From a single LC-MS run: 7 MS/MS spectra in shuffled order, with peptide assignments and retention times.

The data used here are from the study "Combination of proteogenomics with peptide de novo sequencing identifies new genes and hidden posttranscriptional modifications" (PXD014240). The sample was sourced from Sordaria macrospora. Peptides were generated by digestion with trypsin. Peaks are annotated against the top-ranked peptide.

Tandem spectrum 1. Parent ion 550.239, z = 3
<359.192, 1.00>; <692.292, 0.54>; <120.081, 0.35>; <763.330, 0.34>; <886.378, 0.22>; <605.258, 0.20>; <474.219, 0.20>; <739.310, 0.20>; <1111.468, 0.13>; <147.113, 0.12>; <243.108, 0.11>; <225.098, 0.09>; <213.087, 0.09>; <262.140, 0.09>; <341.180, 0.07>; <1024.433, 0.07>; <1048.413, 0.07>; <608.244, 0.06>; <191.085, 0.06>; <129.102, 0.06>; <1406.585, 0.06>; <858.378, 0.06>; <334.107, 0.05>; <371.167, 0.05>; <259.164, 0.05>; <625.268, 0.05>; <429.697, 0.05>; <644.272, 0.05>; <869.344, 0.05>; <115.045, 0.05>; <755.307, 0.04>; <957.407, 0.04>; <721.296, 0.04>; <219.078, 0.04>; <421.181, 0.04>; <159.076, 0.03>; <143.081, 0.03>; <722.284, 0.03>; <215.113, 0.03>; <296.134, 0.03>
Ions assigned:
| m/z | ion |
|---|---|
| 147.11 | y1 +K |
| 262.14 | y2 +D |
| 359.19 | y3 +P |
| 474.22 | y4 +D |
| 605.26 | y5 +M |
| 692.29 | y6 +S |
| 763.33 | y7 +A |
| 1024.43 | y10 +GGF |
| 1111.47 | y11 +S |
| 1406.59 | y14 +ASH |
| 243.11 | b3 +GGQ |
| 625.27 | b7 |
| 739.31 | b9 +GG |
| 886.38 | b10 +F |
| 957.41 | b11 +A |
| 129.10 | y1-H2O |
| 341.18 | y3-H2O |
| 225.10 | b3-H2O |
| 296.13 | b4-H2O |
| 608.24 | b7-NH3 |
| 721.30 | b9-H2O |
| 722.28 | b9-NH3 |
| 869.34 | b10-NH3 |
| 215.11 | a3 |
| 858.38 | a10 |
| 159.08 | internal AS |
| 191.09 | internal SM-CO |
| 213.09 | internal DP |
| 219.08 | internal SM |
| 334.11 | internal SMD |
| 120.08 | immonium F |
Candidates:
1. GGQASHSGGFASMDPDK, 0.99
RT (min): 15.0

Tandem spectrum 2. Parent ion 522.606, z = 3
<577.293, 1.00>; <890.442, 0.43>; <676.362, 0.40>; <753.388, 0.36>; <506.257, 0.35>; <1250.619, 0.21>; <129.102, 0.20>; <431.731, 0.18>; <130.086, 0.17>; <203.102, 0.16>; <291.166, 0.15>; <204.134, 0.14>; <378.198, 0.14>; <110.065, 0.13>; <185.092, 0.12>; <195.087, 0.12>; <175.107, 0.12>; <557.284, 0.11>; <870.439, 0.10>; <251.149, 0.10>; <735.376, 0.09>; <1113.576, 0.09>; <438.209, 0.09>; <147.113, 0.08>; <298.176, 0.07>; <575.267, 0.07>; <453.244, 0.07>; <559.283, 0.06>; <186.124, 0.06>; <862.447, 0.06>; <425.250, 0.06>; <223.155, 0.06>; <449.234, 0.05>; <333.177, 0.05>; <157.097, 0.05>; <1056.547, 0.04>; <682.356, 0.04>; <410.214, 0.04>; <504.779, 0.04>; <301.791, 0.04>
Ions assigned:
| m/z | ion |
|---|---|
| 147.11 | y1 +K |
| 204.13 | y2 +G |
| 291.17 | y3 +S |
| 378.20 | y4 +S |
| 449.23 | y5 +A |
| 506.26 | y6 +G |
| 577.29 | y7 +A |
| 676.36 | y8 +V |
| 870.44 | y10 +GH |
| 1056.55 | y12 +SV |
| 557.28 | y13²⁺ +G |
| 1250.62 | y14 +H |
| 682.36 | y15²⁺ +L |
| 203.10 | b2 +TT |
| 453.24 | b4 +LH |
| 753.39 | b8 |
| 890.44 | b9 +H |
| 129.10 | y1-H2O |
| 130.09 | y1-NH3 |
| 186.12 | y2-H2O |
| 185.09 | b2-H2O |
| 298.18 | b3-H2O |
| 735.38 | b8-H2O |
| 175.11 | a2 |
| 425.25 | a4 |
| 862.45 | a9 |
| 157.10 | internal VG |
| 195.09 | internal HG |
| 223.16 | internal LH-CO |
| 251.15 | internal LH |
Candidates:
1. TTLHGSVGHVAGASSGK, 0.99
RT (min): 5.2

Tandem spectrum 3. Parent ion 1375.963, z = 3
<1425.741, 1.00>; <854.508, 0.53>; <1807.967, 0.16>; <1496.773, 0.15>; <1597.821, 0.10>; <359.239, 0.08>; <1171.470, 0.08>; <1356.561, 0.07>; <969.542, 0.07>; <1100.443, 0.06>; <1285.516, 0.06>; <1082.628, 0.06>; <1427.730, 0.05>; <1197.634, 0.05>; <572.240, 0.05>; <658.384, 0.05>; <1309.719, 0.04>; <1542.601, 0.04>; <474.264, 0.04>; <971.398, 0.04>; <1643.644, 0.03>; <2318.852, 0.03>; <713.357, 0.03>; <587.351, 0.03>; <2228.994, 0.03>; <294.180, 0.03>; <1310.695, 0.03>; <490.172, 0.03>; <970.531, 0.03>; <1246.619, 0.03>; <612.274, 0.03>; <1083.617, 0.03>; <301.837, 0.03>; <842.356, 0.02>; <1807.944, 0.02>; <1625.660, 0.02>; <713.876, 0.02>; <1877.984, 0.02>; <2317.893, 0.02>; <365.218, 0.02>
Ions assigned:
| m/z | ion |
|---|---|
| 359.24 | y3 +ALR |
| 474.26 | y4 +D |
| 587.35 | y5 +L |
| 294.18 | y5²⁺ |
| 658.38 | y6 +A |
| 854.51 | y8 +PV |
| 969.54 | y9 +D |
| 1082.63 | y10 +L |
| 1197.63 | y11 +D |
| 1425.74 | y13 +PM |
| 1496.77 | y14 +A |
| 1597.82 | y15 +T |
| 1807.97 | y17 +PL |
| 612.27 | b6 |
| 842.36 | b8 +TE |
| 971.40 | b9 +E |
| 1100.44 | b10 +E |
| 1171.47 | b11 +A |
| 1285.52 | b12 +N |
| 1356.56 | b13 +A |
| 1542.60 | b15 +GE |
| 1310.70 | y12-H2O |
| 1625.66 | b16-H2O |
| 490.17 | internal C(+57.02)SQN |
| 572.24 | internal PMDLD |
Candidates:
1. SHTTNATEEEANAGETWC(+57.02)SQNPLTAPMDLDPVALDALR, 0.99
RT (min): 88.2

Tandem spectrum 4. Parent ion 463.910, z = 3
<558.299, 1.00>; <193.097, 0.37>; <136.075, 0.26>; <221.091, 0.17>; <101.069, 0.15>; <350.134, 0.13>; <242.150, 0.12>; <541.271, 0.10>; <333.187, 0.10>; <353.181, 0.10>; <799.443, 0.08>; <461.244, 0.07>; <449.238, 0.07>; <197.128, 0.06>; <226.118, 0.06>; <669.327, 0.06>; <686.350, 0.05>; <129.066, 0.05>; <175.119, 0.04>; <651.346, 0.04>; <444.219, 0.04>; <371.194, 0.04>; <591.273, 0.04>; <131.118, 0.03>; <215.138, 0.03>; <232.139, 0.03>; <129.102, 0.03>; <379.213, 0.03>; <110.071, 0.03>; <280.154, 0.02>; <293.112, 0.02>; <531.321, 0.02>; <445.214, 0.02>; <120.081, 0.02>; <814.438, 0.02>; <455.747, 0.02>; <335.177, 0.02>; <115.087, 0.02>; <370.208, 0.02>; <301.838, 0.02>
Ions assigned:
| m/z | ion |
|---|---|
| 175.12 | y1 +R |
| 232.14 | y2 +G |
| 333.19 | y3 +T |
| 461.24 | y4 +Q |
| 558.30 | y5 +P |
| 686.35 | y6 +Q |
| 799.44 | y7 +L |
| 221.09 | b2 +GY |
| 350.13 | b3 +E |
| 591.27 | b5 +LQ |
| 444.22 | y4-NH3 |
| 541.27 | y5-NH3 |
| 669.33 | y6-NH3 |
| 455.75 | y8-NH3²⁺ |
| 445.21 | b4-H2O |
| 193.10 | a2 |
| 226.12 | internal QP |
| 242.15 | internal LQ |
| 293.11 | internal YE |
| 353.18 | internal ELQ-H2O |
| 370.21 | internal QLQ |
| 371.19 | internal ELQ |
| 136.08 | immonium Y |
Candidates:
1. GYELQLQPQTGR, 0.99
RT (min): 41.4

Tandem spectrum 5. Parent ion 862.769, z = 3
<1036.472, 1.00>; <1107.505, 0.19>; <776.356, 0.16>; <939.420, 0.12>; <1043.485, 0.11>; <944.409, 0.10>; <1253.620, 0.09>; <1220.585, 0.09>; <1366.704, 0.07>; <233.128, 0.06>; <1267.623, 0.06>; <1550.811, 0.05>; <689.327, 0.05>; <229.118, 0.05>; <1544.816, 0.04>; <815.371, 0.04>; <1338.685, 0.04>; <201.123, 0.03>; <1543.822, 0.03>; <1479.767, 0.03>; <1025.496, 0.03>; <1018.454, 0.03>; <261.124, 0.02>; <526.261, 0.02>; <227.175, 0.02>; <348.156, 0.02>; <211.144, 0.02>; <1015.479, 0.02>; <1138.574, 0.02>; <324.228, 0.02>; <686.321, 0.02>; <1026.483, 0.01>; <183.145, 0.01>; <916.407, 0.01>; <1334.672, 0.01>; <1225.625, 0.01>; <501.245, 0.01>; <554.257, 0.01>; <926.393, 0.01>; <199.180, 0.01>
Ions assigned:
| m/z | ion |
|---|---|
| 526.26 | y4 |
| 689.33 | y5 +Y |
| 776.36 | y6 +S |
| 939.42 | y7 +Y |
| 1036.47 | y8 +P |
| 1107.51 | y9 +A |
| 554.26 | y9²⁺ |
| 1220.59 | y10 +L |
| 1543.82 | y13 +PLL |
| 229.12 | b2 +VE |
| 944.41 | b8 |
| 1043.49 | b9 +V |
| 1253.62 | b11 +PL |
| 1366.70 | b12 +L |
| 1479.77 | b13 +L |
| 1550.81 | b14 +A |
| 1018.45 | y8-H2O |
| 926.39 | b8-H2O |
| 201.12 | a2 |
| 1015.48 | a9 |
| 1225.63 | a11 |
| 199.18 | internal LL-CO |
| 211.14 | internal PL |
| 227.18 | internal LL |
| 233.13 | internal PY-CO |
| 261.12 | internal PY |
| 324.23 | internal PLL |
| 348.16 | internal PYS |
| 501.25 | internal TYHV |
| 1544.82 | y13 13C |
Candidates:
1. VEEGQTYHVPLLLAPYSYSTYR, 0.99
RT (min): 72.7

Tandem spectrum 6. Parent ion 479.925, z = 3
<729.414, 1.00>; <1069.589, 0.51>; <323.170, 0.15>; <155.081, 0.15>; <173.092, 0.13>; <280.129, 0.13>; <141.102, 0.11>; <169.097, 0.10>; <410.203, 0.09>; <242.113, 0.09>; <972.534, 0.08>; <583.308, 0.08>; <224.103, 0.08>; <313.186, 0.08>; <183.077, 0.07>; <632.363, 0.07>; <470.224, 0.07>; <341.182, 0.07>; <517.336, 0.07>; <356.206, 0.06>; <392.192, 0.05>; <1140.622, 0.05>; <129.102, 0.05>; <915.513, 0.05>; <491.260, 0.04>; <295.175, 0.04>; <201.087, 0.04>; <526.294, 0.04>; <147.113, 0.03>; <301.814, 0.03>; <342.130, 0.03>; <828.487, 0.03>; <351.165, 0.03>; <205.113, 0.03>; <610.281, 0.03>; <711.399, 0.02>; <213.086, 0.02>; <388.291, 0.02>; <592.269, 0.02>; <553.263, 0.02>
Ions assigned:
| m/z | ion |
|---|---|
| 147.11 | y1 +K |
| 388.29 | y3 +KL |
| 517.34 | y4 +E |
| 632.36 | y5 +D |
| 729.41 | y6 +P |
| 828.49 | y7 +V |
| 915.51 | y8 +S |
| 972.53 | y9 +G |
| 1069.59 | y10 +P |
| 1140.62 | y11 +A |
| 201.09 | b2 +EA |
| 610.28 | b7 |
| 129.10 | y1-H2O |
| 711.40 | y6-H2O |
| 356.21 | y6-H2O²⁺ |
| 526.29 | y10-H2O²⁺ |
| 183.08 | b2-H2O |
| 280.13 | b3-H2O |
| 351.17 | b4-H2O |
| 592.27 | b7-H2O |
| 173.09 | a2 |
| 141.10 | internal AP-CO |
| 155.08 | internal PG |
| 169.10 | internal AP |
| 213.09 | internal PD |
| 224.10 | internal PGS-H2O |
| 242.11 | internal PGS |
| 323.17 | internal PAPG |
| 341.18 | internal PGSV |
| 342.13 | internal PDE |
| 410.20 | internal PAPGS |
| 470.22 | internal PDEK |
| 553.26 | internal PGSVPD |
| 583.31 | internal PDEKL |
Candidates:
1. EAPAPGSVPDEKLK, 0.99
RT (min): 22.0

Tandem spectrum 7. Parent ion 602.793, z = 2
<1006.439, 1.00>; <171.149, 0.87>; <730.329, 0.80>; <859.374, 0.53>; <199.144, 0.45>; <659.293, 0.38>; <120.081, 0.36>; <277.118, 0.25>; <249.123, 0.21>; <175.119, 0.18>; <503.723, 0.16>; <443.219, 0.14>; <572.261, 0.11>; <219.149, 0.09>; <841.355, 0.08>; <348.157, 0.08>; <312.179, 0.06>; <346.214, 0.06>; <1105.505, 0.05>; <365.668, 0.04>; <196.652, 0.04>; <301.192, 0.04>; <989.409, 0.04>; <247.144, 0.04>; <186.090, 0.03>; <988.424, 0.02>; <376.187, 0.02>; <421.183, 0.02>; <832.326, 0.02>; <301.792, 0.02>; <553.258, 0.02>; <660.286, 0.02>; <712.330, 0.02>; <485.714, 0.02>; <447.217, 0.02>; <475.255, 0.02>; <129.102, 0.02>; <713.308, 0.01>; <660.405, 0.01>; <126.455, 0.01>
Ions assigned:
| m/z | ion |
|---|---|
| 175.12 | y1 +R |
| 312.18 | y2 +H |
| 443.22 | y3 +M |
| 572.26 | y4 +E |
| 659.29 | y5 +S |
| 730.33 | y6 +A |
| 365.67 | y6²⁺ |
| 859.37 | y7 +E |
| 1006.44 | y8 +F |
| 503.72 | y8²⁺ |
| 1105.51 | y9 +V |
| 553.26 | y9²⁺ |
| 199.14 | b2 +VV |
| 346.21 | b3 +F |
| 475.26 | b4 +E |
| 713.31 | y6-NH3 |
| 841.36 | y7-H2O |
| 421.18 | y7-H2O²⁺ |
| 988.42 | y8-H2O |
| 989.41 | y8-NH3 |
| 171.15 | a2 |
| 219.15 | internal VF-CO |
| 247.14 | internal VF |
| 249.12 | internal FE-CO |
| 277.12 | internal FE |
| 348.16 | internal FEA |
| 376.19 | internal VFE |
| 120.08 | immonium F |
Candidates:
1. VVFEASEMHR, 0.99
RT (min): 23.3